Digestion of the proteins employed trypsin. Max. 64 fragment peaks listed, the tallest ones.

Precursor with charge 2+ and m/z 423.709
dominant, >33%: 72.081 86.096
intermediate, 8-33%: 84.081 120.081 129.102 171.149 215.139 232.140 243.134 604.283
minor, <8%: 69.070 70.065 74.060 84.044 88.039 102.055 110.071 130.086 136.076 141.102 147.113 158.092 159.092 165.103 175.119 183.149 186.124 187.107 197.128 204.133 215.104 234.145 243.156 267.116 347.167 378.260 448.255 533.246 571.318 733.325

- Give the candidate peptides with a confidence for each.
  IEAWDGR
How sure: near certain, 99%

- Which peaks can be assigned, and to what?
  84.044 imm E-H2O, 86.096 imm L/I, 88.039 imm D, 102.055 imm E, 158.092 y1-NH3, 159.092 imm W, 175.119 y1, 215.139 a2, 232.140 y2, 243.134 b2, 347.167 y3, 533.246 y4, 604.283 y5, 733.325 y6